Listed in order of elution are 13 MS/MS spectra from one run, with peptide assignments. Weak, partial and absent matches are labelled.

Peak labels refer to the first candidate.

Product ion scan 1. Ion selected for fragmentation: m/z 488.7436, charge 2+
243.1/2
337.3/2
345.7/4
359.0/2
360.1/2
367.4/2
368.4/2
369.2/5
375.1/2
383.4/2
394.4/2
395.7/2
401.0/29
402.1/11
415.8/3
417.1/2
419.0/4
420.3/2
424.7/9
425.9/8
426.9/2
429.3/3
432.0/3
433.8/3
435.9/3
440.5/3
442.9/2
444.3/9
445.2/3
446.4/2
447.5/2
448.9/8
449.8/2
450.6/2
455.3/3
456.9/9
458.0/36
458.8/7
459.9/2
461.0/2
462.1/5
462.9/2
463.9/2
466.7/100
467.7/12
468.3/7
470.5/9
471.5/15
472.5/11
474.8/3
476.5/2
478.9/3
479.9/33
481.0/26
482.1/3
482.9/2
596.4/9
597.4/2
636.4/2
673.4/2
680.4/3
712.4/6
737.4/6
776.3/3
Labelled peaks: none made
Suggested sequence: no peptide assigned

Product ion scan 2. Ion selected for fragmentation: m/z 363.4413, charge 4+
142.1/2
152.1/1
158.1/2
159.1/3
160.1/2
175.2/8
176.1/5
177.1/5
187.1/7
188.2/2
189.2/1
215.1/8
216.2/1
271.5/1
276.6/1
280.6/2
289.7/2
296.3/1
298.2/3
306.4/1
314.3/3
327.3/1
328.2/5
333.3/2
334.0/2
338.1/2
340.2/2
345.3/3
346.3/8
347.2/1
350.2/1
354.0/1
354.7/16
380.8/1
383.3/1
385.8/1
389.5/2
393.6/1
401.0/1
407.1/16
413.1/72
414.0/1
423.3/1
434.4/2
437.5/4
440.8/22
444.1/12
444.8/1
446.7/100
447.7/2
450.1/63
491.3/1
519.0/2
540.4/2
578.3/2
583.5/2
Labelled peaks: y1+ +R at 175.2, y4+ +STA at 434.4, y9++ at 450.1, y10++ +H at 519.0, y11++ +E at 583.5, y12+++ +A at 413.1, y13+++ +T at 446.7, b2+ +LT at 215.1, b6++ at 333.3, b8++ +AH at 437.5, y12-H2O+++ at 407.1, y13-H2O+++ at 440.8, a2+ at 187.1
Suggested sequence: LTAEHLAHSGSTAR
Match probability: 0.99
Modified residues: none
Error: +2.5 ppm
Protein match: Trans-acting enoyl reductase (Rv2953, P9WGV5)
Residues: 22-35
Taxon: Mycobacterium tuberculosis
Order taken from the database: A7-H8, S9-G10, S11-A13

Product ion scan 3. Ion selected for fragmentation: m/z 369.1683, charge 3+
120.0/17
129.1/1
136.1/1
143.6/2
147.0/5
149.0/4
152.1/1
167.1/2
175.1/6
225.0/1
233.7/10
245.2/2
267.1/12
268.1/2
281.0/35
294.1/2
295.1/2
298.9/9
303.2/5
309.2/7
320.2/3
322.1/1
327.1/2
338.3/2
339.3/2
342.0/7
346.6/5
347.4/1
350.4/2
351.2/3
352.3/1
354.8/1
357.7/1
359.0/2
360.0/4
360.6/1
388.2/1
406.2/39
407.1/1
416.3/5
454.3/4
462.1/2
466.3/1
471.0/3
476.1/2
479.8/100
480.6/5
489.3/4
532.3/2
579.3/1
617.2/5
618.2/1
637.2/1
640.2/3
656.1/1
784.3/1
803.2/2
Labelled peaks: none made
Suggested sequence: unknown

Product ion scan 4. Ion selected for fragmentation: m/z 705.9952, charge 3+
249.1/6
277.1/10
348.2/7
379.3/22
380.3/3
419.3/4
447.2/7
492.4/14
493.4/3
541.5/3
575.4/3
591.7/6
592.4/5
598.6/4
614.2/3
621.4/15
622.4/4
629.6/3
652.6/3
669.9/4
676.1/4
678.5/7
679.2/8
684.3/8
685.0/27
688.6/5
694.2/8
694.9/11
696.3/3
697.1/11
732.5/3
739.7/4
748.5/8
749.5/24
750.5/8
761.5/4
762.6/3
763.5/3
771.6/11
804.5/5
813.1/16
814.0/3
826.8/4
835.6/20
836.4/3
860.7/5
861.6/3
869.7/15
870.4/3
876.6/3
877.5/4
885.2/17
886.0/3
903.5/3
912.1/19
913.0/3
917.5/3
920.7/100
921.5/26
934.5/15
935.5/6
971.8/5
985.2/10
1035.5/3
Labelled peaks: y3+ +GFR at 379.3, y4+ +I at 492.4, y5+ +E at 621.4, y6+ +Q at 749.5, y7+ +Q at 877.5, y8+ +G at 934.5, y9++ +M[+15.9949] at 541.5, y11++ +C[+57.0215]N at 678.5, y13++ +GE at 771.6, y14++ +K at 835.6, y15++ +V at 885.2, y16++ +A at 920.7, y17++ +E at 985.2, b2+ +FE at 277.1, b3+ +A at 348.2, b4+ +V at 447.2, b5+ +K at 575.4, b7+ +GE at 761.5, b9+ +C[+57.0215]N at 1035.5, b12++ +M[+15.9949]GQ at 684.3, b13++ +Q at 748.5, b14++ +E at 813.1, b15++ +I at 869.7, y8-NH3+ at 917.5, b8-H2O+ at 903.5, a2+ at 249.1, y3+ 13C at 380.3, y4+ 13C at 493.4, y5+ 13C at 622.4, y6+ 13C at 750.5, y8+ 13C at 935.5
Suggested sequence: FEAVKGEC[+57.0215]NM[+15.9949]GQQEIGFR
Match probability: 0.99
Modified residues: carbamidomethylation on C8 and oxidation on M10
Error: +5.9 ppm
Protein match: Glutamine synthetase (glnA4, A0A045IFV7)
Residues: 204-221
Taxon: Mycobacterium tuberculosis
Order taken from the database: G6-E7, C8-N9, G16-R18

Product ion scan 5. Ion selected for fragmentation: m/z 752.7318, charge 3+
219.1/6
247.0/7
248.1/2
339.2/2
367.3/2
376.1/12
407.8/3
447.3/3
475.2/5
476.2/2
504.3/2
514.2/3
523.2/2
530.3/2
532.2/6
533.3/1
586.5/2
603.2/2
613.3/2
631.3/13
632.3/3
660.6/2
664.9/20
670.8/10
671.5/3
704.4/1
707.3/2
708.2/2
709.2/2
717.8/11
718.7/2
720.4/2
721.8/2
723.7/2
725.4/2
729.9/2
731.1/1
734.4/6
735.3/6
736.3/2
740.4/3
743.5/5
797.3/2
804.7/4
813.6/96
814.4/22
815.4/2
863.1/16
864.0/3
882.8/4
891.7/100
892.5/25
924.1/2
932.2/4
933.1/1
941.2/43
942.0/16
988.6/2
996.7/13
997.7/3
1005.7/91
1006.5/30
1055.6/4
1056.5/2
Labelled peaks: y5+ at 530.3, y7+ +QR at 814.4, y7++ at 407.8, y14++ at 813.6, y15++ +V at 863.1, y16++ +G at 891.7, y18++ +EV at 1005.7, y18+++ at 670.8, b2+ +FV at 247.0, b4+ +EV at 475.2, b5+ +G at 532.2, b6+ +V at 631.3, y18-H2O++ at 996.7, b5-H2O+ at 514.2, b6-H2O+ at 613.3, a2+ at 219.1, b3+ or y3+ at 376.1, y17++ or b17++ at 941.2, b4+ 13C at 476.2, b5+ 13C at 533.3, b6+ 13C at 632.3, y7+ 13C at 815.4
Suggested sequence: FVEVGVPGYHIEDQRPGTKK
Match probability: 0.99
Modified residues: none
Error: +1.6 ppm
Protein match: Putative isocitrate lyase subunit A (aceAa, O07718)
Residues: 195-214
Taxon: Mycobacterium tuberculosis
Order taken from the database: F1-V2, E3-V4, P7-D13, Q14-R15, P16-K20

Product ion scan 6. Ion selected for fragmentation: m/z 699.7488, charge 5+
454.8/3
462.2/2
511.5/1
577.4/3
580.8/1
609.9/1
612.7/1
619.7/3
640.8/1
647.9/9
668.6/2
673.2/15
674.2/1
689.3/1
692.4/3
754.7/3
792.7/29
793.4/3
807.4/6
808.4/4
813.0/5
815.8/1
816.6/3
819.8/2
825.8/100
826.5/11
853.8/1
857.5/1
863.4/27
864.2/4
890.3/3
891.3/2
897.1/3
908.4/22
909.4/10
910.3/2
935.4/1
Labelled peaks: y4+ at 462.2, y5+ +D at 577.4, y6+ +D at 692.4, y7+ +D at 807.4, y8+ +T at 908.4, y8++ at 454.8, b22+++ at 792.7, b23+++ +V at 825.8, b24+++ +I at 863.4, y8-H2O+ at 890.3, y8+ 13C at 909.4
Suggested sequence: TKLDDIELDDNAKPANSHVALNVITDDDGTER
Match probability: 0.90
Modified residues: none
Error: +7.6 ppm
Protein match: Dye-decolorizing peroxidase (dyp, I6Y4U9)
Residues: 205-236
Taxon: Mycobacterium tuberculosis
Order taken from the database: T1-N22, G29-R32

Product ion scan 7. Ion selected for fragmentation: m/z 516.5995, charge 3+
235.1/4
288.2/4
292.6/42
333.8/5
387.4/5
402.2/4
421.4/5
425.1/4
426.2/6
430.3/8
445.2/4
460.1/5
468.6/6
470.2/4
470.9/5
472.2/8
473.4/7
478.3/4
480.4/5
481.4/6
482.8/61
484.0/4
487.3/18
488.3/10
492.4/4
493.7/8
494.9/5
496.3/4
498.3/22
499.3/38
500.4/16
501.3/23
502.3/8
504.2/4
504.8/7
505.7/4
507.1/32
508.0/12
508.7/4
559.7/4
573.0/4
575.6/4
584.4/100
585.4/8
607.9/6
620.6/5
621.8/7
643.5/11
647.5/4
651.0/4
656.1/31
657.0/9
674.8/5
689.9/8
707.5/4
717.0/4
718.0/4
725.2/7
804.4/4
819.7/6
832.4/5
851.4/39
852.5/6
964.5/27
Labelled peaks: y4+ at 430.3, y5+ +G at 487.3, y6+ +P at 584.4, y6++ at 292.6, y9++ +SGL at 421.4, y12++ +PFE at 607.9, y13++ +A at 643.5, b6+ at 707.5, b8+ +SG at 851.4, b8++ at 426.2, b9+ +L at 964.5, b9++ at 482.8, a2+ at 235.1, y6+ 13C at 585.4, b8+ 13C at 852.5
Suggested sequence: VYAPFESGLPGPTGR
Match probability: 0.99
Modified residues: none
Error: -0.9 ppm
Order taken from the database: V1-Y2, P4-E6, S7-G8, P12-R15

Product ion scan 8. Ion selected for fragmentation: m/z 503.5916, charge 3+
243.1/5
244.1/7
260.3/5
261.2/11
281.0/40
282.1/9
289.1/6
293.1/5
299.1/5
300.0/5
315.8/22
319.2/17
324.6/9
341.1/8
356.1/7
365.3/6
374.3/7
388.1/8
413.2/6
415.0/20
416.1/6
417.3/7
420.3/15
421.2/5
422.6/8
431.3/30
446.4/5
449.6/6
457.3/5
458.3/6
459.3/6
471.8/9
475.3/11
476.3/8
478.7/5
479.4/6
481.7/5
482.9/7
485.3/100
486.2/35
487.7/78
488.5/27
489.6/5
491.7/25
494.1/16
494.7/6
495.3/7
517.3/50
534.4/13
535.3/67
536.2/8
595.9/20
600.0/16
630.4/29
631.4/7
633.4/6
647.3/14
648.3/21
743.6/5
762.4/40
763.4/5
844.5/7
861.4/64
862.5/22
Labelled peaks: y3+ +GSR at 319.2, y4+ +T at 420.3, y5+ +D at 535.3, y6+ +I at 648.3, y6++ at 324.6, y7++ +V at 374.3, b2+ +YE at 293.1, b4+ +QI at 534.4, b5+ +L at 647.3, b6+ +D at 762.4, b7+ +V at 861.4, b7++ at 431.3, b8++ +I at 487.7, b10++ +DT at 595.9, y6-H2O++ at 315.8, y11-H2O++ at 600.0, b4-NH3+ or y5-H2O+ at 517.3, b5-NH3+ or y6-H2O+ at 630.4, y5+ 13C at 536.2, b6+ 13C at 763.4
Suggested sequence: YEQILDVIDTGSR
Match probability: 0.99
Modified residues: none
Error: +0.8 ppm
Order taken from the database: Y1-E2, Q3-I4, G11-R13

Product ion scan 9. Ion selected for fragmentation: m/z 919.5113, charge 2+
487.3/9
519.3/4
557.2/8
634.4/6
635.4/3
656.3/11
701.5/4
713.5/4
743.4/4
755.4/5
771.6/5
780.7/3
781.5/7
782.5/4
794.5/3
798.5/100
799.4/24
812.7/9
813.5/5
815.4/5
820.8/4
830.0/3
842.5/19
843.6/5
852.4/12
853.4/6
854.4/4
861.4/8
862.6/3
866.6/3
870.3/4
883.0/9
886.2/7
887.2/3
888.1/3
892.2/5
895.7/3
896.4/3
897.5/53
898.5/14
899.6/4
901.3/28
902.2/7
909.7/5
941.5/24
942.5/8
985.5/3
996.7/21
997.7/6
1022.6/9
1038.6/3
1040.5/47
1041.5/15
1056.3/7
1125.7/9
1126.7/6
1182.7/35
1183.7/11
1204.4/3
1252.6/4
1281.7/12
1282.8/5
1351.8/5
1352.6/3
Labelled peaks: y4+ at 487.3, y6+ +TI at 701.5, y7+ +P at 798.5, y8+ +V at 897.5, y9+ +V at 996.7, y10+ +E at 1125.7, y11+ +G at 1182.7, y12+ +V at 1281.7, b5+ at 557.2, b6+ +V at 656.3, b7+ +G at 713.5, b8+ +E at 842.5, b9+ +V at 941.5, b10+ +V at 1040.5, b13+ +PTI at 1351.8, y7-NH3+ at 781.5, b10-H2O+ at 1022.6, y7-NH3+ 13C at 782.5, y7+ 13C at 799.4, b8+ 13C at 843.6, y8+ 13C at 898.5, b9+ 13C at 942.5, y9+ 13C at 997.7, b10+ 13C at 1041.5, y10+ 13C at 1126.7, y11+ 13C at 1183.7, y12+ 13C at 1282.8, b13+ 13C at 1352.6
Suggested sequence: VAAWEVGEVVPTIAQLR
Match probability: 0.99
Modified residues: none
Error: -0.9 ppm
Order taken from the database: V1-E5, T12-I13, A14-R17

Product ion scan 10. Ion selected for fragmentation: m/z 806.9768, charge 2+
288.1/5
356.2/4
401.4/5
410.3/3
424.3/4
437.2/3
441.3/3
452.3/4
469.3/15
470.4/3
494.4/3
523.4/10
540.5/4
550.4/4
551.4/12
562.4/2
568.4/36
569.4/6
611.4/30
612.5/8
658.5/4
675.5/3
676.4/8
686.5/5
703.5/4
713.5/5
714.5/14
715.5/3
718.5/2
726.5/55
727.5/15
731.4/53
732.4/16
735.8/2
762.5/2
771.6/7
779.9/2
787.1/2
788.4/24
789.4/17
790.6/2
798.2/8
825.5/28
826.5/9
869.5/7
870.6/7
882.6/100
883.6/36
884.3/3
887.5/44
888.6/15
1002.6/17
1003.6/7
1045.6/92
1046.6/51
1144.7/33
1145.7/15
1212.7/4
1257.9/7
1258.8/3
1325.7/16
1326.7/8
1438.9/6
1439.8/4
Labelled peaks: y2+ +LR at 288.1, y3+ +I at 401.4, y5+ +PL at 611.4, y6+ +D at 726.5, y7+ +V at 825.5, y8+ +G at 882.6, y9+ +Y at 1045.6, y9++ at 523.4, y10+ +V at 1144.7, y11+ +L at 1257.9, b4+ at 356.2, b5+ +L at 469.3, b6+ +V at 568.4, b7+ +Y at 731.4, b8+ +G at 788.4, b9+ +V at 887.5, b10+ +D at 1002.6, b12+ +PL at 1212.7, b13+ +I at 1325.7, b14+ +L at 1438.9, b5-NH3+ at 452.3, b6-H2O+ at 550.4, b6-NH3+ at 551.4, b7-H2O+ at 713.5, b7-NH3+ at 714.5, b9-H2O+ at 869.5, b9-NH3+ at 870.6, a5+ at 441.3, a6+ at 540.5, a7+ at 703.5, b5+ 13C at 470.4, b6+ 13C at 569.4, y5+ 13C at 612.5, b7-NH3+ 13C at 715.5, y6+ 13C at 727.5, b7+ 13C at 732.4, y7+ 13C at 826.5, y8+ 13C at 883.6, b9+ 13C at 888.6, b10+ 13C at 1003.6, y9+ 13C at 1046.6, y10+ 13C at 1145.7, y11+ 13C at 1258.8, b13+ 13C at 1326.7, b14+ 13C at 1439.8
Suggested sequence: GGQLLVYGVDPLILR
Match probability: 0.99
Modified residues: none
Error: +2.6 ppm
Order taken from the database: G1-L4, P11-L12

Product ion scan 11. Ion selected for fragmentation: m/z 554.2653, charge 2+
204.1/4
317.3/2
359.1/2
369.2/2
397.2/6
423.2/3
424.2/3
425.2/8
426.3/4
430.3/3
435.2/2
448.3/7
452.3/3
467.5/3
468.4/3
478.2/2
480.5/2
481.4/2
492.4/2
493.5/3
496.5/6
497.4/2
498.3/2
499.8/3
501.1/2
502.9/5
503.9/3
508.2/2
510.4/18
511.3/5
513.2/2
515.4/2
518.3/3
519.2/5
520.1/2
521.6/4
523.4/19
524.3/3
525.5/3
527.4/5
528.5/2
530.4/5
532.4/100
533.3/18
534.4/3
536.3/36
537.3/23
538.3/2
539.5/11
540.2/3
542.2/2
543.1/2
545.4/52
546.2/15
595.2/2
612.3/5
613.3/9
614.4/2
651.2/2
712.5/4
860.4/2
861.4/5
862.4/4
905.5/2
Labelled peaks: none made
Suggested sequence: none found

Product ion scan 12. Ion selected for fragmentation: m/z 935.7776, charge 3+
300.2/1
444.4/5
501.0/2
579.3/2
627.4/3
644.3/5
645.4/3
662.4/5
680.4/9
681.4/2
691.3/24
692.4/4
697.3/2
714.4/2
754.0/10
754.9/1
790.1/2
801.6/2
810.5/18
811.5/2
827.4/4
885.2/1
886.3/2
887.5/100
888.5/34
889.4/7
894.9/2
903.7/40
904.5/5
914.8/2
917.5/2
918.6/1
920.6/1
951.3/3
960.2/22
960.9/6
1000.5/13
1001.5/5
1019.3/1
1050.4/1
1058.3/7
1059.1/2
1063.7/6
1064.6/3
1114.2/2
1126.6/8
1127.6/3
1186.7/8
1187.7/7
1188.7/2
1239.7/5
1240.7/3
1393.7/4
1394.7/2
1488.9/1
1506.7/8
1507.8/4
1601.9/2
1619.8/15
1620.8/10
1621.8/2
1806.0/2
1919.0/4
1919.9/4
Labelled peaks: y6+ at 691.3, y8+ +PV at 887.5, y8++ at 444.4, y9+ +L at 1000.5, y10+ +W at 1186.7, y19++ at 1063.7, b6+ at 579.3, b7+ +T at 680.4, b14+ at 1393.7, b14++ at 697.3, b15+ +L at 1506.7, b15++ at 754.0, b16+ +I at 1619.8, b16++ at 810.5, b17+ +W at 1806.0, b17++ at 903.7, b18+ +L at 1919.0, b18++ at 960.2, b20++ +PV at 1058.3, b7-H2O+ at 662.4, b16-H2O++ at 801.6, b7+ 13C at 681.4, y6+ 13C at 692.4, y8+ 13C at 888.5, y9+ 13C at 1001.5, b14+ 13C at 1394.7, b15+ 13C at 1507.8, b16+ 13C at 1620.8, b18+ 13C at 1919.9
Suggested sequence: STGGEFTPGSEVDELIWLPVPDAM[+15.9949]NK
Match probability: 0.90
Modified residues: oxidation on M24
Error: -3.7 ppm
Protein match: 8-oxo-(d)GTP phosphatase (mutT1, P9WIY3)
Residues: 108-133
Taxon: Mycobacterium tuberculosis
Order taken from the database: S1-F6, P8-E14, P19-V20, P21-K26

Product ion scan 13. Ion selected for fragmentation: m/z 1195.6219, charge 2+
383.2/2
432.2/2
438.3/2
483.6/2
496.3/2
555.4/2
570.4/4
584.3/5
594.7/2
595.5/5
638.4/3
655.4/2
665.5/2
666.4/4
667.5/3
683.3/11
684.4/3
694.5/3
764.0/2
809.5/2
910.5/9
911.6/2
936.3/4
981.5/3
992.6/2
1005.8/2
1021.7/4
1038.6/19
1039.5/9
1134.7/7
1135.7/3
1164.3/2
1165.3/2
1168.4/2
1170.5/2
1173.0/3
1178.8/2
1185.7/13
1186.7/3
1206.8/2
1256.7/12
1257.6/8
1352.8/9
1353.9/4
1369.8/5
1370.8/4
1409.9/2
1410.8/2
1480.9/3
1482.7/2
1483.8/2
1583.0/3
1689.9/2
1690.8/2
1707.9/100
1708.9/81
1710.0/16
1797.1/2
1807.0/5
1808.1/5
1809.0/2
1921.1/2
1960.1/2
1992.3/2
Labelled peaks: y4+ at 432.2, y5+ +Y at 595.5, y6+ +V at 694.5, y7+ +D at 809.5, y8+ +T at 910.5, y9+ +A at 981.5, y10+ +G at 1038.6, y11+ +F at 1185.7, y12+ +A at 1256.7, y13+ +L at 1369.8, y16+ +PQL at 1707.9, y17+ +V at 1807.0, b7+ at 683.3, b10+ +PQL at 1021.7, b11+ +L at 1134.7, b13+ +AF at 1352.8, b14+ +G at 1409.9, b15+ +A at 1480.9, b4-NH3+ at 383.2, b7-H2O+ at 665.5, b7-NH3+ at 666.4, a7+ at 655.4, b7+ 13C at 684.4, y8+ 13C at 911.6, y10+ 13C at 1039.5, b11+ 13C at 1135.7, y12+ 13C at 1257.6, b13+ 13C at 1353.9, y13+ 13C at 1370.8, b14+ 13C at 1410.8, y16+ 13C at 1708.9, y17+ 13C at 1808.1
Suggested sequence: AQAEALVPQLLAFGATDVYAADR
Match probability: 0.99
Modified residues: none
Error: +0.6 ppm
Protein match: 8-oxo-(d)GTP phosphatase (mutT1, P9WIY3)
Residues: 185-207
Taxon: Mycobacterium tuberculosis
Order taken from the database: A1-L6, P8-L10, A20-R23

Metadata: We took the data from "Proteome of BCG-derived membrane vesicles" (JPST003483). The specimen is from Mycobacterium tuberculosis variant bovis BCG. Vesicle proteins (10 µg) separated by 12% SDS-PAGE, Coomassie stained, 4 gel pieces per lane excised, reduced, alkylated, trypsin in-gel digested; nanoLC-MS/MS on Orbitrap Velos Pro with Advance UHPLC. Recorded for this sample: strain: BCG; material: membrane vesicles; extract: SDS-PAGE in-gel tryptic digest. Proteins were digested with trypsin. The peptides were measured on LTQ Orbitrap Velos Pro. Fragment tolerance: 0.5 m/z.